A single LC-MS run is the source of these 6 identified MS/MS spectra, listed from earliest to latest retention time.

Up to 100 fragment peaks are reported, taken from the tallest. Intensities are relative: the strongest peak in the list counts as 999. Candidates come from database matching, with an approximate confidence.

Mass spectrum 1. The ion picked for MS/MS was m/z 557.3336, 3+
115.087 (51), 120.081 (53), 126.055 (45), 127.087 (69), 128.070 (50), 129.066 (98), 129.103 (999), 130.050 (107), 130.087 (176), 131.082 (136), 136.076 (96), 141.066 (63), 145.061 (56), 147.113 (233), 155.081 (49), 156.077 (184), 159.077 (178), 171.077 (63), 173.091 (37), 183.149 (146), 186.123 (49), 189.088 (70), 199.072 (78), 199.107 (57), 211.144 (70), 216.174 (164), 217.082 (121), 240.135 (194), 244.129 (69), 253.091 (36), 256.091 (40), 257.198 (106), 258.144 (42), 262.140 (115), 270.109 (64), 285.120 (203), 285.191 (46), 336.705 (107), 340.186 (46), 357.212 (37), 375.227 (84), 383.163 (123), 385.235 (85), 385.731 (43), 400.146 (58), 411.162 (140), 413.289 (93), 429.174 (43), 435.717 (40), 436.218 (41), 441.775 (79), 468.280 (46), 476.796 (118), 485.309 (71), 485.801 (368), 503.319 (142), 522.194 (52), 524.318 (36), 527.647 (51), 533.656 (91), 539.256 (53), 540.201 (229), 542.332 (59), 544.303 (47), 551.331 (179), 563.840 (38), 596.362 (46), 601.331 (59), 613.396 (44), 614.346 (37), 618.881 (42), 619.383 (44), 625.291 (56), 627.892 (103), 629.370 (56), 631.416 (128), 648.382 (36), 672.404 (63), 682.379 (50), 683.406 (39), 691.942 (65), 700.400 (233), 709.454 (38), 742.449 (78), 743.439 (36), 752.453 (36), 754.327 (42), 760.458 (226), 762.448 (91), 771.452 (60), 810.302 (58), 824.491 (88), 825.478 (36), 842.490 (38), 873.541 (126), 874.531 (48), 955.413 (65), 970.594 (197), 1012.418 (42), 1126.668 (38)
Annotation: 129.103 (y1-H2O) | 485.801 (y8^2) | 147.113 (y1) | 700.400 (b7) | 760.458 (y6) | 970.594 (y8) | 551.331 (precursor-H2O^3) | 159.077 (b2) | 130.087 (y1-NH3) | 503.319 (y4) | 131.082 (a2) | 631.416 (y5) | 873.541 (y7) | 476.796 (y8-H2O^2) | 262.140 (y2) | 627.892 (y11^2) | 413.289 (int(KKGV)) | 533.656 (y14^3) | 762.448 (b14^2) | 375.227 (y3) | 742.449 (y6-H2O) | 485.309 (y4-H2O) | 244.129 (y2-H2O) | 691.942 (y12^2) | 270.109 (b3-H2O) | 141.066 (b2-H2O) | 672.404 (a7) | 601.331 (b6) | 544.303 (b5) | 468.280 (int(PLEK)) | 285.191 (int(KGV)) | 340.186 (int(PLE)) | 619.383 (y11-NH3^2) | 563.840 (y10^2) | 357.212 (y3-H2O) | 648.382 (b12^2)
Peptide call: ASEKKGVPLEKKLDK
Conf.: near certain, 99%

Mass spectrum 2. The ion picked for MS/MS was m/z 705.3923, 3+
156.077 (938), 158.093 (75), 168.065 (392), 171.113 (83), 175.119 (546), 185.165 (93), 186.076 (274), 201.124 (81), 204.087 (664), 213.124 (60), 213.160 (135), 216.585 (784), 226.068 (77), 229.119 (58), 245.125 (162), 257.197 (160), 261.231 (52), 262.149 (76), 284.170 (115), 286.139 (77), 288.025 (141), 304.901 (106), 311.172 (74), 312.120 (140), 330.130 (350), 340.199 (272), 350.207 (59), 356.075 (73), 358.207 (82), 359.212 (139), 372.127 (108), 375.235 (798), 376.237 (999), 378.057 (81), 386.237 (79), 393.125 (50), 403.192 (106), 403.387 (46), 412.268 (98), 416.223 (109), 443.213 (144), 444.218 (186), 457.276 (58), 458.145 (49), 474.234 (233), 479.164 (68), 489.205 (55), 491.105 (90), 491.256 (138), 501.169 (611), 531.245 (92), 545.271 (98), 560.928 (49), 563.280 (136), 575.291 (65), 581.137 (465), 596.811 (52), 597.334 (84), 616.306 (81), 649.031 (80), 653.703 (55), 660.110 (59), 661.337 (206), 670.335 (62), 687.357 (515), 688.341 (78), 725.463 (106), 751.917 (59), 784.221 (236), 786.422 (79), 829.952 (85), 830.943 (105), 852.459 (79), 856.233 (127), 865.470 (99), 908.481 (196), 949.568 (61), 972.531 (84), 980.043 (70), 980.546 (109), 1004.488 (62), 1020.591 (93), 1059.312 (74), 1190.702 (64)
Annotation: 156.077 (y1) | 908.481 (y17^2) | 491.256 (b10^2) | 284.170 (y2) | 980.546 (b19^2 13C) | 725.463 (y6) | 412.268 (y3) | 1020.591 (y9) | 972.531 (y18^2) | 171.113 (b2) | 786.422 (b16-H2O^2) | 386.237 (b4) | 980.043 (b19^2) | 1190.702 (y11) | 949.568 (y8) | 457.276 (b5)
Peptide call: GLKSASWGHGIASHSLIKKH
Conf.: near certain, 99%

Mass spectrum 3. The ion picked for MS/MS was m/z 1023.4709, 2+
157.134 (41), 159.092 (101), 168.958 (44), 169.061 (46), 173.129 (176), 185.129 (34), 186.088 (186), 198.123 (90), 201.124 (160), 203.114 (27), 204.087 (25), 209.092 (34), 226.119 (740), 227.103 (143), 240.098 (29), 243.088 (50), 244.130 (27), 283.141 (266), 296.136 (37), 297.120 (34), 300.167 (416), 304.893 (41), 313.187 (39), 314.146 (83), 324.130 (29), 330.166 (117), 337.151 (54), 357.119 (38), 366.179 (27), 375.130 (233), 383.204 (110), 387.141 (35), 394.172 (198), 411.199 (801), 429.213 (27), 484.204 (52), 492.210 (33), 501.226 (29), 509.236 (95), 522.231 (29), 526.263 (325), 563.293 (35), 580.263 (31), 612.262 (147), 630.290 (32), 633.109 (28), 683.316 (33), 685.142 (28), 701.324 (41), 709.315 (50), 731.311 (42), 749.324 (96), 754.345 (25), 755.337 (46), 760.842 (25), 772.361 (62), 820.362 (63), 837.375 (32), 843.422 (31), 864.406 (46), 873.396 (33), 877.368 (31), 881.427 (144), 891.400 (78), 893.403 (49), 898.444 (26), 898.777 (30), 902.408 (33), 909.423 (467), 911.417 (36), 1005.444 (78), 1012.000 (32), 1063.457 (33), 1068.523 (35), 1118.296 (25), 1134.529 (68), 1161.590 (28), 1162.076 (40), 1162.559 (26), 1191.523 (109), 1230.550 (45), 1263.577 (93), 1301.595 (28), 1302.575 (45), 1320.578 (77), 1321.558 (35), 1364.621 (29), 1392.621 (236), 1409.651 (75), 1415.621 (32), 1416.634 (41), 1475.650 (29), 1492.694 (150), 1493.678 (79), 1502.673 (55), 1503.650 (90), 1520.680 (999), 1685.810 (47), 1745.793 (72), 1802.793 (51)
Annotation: 1520.680 (b13) | 411.199 (y4-H2O) | 226.119 (y2-H2O) | 909.423 (b8) | 526.263 (y5) | 283.141 (y3-H2O) | 1392.621 (b12) | 173.129 (a2) | 201.124 (b2) | 612.262 (int(PQEEQ)) | 881.427 (a8) | 227.103 (y2-NH3) | 330.166 (b3) | 159.092 (W immonium) | 509.236 (y5-NH3) | 1263.577 (b11) | 1503.650 (b13-NH3) | 314.146 (int(QGQ)) | 1745.793 (b15) | 1134.529 (b10) | 772.361 (b7) | 1502.673 (b13-H2O) | 484.204 (int(PQEE)) | 709.315 (int(PQEEQP)) | 893.403 (b16-NH3^2) | 755.337 (b7-NH3) | 701.324 (b6) | 873.396 (b15^2) | 683.316 (b6-H2O) | 630.290 (b5) | 1364.621 (a12) | 429.213 (y4) | 244.130 (y2) | 754.345 (b7-H2O) | 760.842 (b13^2)
Peptide call: SLEWNAAHPQEEQPQGQP
Conf.: near certain, 99%

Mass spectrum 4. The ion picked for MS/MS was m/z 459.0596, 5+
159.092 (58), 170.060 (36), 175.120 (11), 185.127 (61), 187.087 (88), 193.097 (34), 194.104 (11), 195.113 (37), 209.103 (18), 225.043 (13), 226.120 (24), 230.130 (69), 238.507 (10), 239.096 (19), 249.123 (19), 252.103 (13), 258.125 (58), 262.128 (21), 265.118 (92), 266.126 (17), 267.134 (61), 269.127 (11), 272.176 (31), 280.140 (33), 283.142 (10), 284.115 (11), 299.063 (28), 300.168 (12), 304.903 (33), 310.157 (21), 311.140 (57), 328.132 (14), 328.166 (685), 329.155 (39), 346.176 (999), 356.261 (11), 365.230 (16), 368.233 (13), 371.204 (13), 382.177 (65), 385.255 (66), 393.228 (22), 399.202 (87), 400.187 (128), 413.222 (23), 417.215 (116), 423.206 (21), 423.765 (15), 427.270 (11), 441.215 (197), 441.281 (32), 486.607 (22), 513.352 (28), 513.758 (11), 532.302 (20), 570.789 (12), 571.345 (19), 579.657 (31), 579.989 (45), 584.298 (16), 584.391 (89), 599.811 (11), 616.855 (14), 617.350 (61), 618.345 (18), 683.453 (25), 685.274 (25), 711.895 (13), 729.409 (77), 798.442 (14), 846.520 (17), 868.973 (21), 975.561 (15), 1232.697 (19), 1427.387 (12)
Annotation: 584.391 (y5) | 729.409 (y12^2) | 385.255 (y3) | 617.350 (y16^3) | 185.127 (b2) | 159.092 (W immonium) | 579.989 (y15^3 13C) | 579.657 (y15^3) | 513.352 (y4) | 683.453 (y6) | 486.607 (y12^3) | 868.973 (y15^2) | 532.302 (y13^3) | 1232.697 (y10) | 846.520 (y7) | 975.561 (y8) | 423.765 (y7^2) | 616.855 (y10^2) | 368.233 (y3-NH3) | 175.120 (y1)
Peptide call: ALAWIAAHPQKEEYVAKPLR
Conf.: near certain, 99%

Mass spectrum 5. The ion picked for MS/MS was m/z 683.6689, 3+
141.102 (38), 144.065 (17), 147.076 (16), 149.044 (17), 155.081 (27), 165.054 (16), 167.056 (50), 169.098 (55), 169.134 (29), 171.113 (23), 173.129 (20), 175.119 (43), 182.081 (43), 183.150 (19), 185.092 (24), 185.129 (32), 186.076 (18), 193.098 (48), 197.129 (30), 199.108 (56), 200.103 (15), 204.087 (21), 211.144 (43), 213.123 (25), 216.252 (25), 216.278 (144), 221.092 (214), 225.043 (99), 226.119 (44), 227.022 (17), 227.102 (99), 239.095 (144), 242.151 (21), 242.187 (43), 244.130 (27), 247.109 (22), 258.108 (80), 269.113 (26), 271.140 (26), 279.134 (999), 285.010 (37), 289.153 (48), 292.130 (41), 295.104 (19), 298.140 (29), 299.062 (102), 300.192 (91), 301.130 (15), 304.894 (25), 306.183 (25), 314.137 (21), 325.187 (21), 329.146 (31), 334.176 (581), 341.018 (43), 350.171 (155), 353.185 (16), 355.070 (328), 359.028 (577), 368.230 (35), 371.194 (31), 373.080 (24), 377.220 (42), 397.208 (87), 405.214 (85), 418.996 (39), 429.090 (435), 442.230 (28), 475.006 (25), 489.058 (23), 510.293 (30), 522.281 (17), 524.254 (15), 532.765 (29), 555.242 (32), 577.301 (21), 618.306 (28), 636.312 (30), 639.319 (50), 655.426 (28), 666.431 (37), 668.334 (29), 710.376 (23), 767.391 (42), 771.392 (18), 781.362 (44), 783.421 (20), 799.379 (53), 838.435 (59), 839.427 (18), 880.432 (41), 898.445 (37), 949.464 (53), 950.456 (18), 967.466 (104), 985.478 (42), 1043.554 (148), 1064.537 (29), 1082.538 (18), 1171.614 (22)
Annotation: 967.466 (y9) | 397.208 (y3) | 258.108 (b2) | 838.435 (y8) | 199.108 (y3^2) | 949.464 (y9-H2O) | 799.379 (b6) | 781.362 (b6-H2O) | 182.081 (y1) | 767.391 (y7) | 985.478 (b8) | 880.432 (b7-H2O) | 898.445 (b7) | 371.194 (b3) | 636.312 (b5) | 510.293 (y4) | 1064.537 (y10) | 532.765 (y10^2) | 618.306 (b5-H2O) | 269.113 (y2) | 710.376 (y6) | 950.456 (y9-NH3) | 1082.538 (b9) | 353.185 (b3-H2O) | 524.254 (y10-NH3^2)
Peptide call: EQLQHYVSPEAGAEIKSY
Conf.: very likely, 90%

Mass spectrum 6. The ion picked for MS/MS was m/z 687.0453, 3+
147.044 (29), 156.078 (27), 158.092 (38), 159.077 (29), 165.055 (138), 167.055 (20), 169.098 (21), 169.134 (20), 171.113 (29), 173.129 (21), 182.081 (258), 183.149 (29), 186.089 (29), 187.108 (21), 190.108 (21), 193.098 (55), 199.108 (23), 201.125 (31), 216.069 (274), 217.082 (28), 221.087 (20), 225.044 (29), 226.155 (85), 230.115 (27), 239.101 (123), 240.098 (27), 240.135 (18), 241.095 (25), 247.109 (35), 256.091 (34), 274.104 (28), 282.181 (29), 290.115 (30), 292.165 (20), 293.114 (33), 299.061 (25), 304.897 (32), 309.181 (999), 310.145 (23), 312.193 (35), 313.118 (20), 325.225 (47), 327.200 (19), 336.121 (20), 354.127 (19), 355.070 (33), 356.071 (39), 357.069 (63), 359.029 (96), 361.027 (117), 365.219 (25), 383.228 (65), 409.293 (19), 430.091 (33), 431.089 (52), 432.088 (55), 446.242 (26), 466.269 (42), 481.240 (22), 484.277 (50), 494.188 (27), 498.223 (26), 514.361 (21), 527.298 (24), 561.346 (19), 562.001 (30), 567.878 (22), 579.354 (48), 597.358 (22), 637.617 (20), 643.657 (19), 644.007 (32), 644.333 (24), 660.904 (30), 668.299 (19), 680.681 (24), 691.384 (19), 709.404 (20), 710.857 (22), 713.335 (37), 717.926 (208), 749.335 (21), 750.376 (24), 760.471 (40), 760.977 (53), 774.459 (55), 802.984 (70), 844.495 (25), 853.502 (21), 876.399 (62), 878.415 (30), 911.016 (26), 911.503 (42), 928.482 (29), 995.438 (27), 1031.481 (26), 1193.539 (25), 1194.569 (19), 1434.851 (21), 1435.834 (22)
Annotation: 182.081 (y1) | 717.926 (b13^2) | 239.101 (y2) | 226.155 (b2) | 802.984 (b15^2) | 774.459 (b14^2) | 325.225 (b3) | 256.091 (int(GTD-H2O)) | 660.904 (b12^2) | 274.104 (int(GTD)) | 494.188 (y5-H2O) | 911.016 (b17^2) | 844.495 (b16-H2O^2) | 567.878 (b10^2) | 1434.851 (b13) | 853.502 (b16^2) | 336.121 (y3-H2O) | 709.404 (b13-NH3^2) | 354.127 (y3)
Peptide call: PKVAKVLRLEADNIGTDGY
Conf.: near certain, 99%

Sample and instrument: The origin of the sample is Hermetia illucens. The study looks for antimicrobial peptides that black soldier fly larvae make when challenged with the sulfate-reducing bacterium Desulfovibrio vulgaris. Fifth-instar larvae injected with D. vulgaris were compared with untreated control larvae by peptidomics, and upregulated peptides were screened as antimicrobial candidates. Experimental condition: material: whole larvae; time: fifth-instar larvae, 24 h after challenge; treatment: untreated control; extract: 8 M urea lysate, ultrafiltration filtrate (peptides). A protease was not used on the sample before the peptides were measured. The peptide ions were fragmented by HCD; the mass spectrometer was Q Exactive HF-X.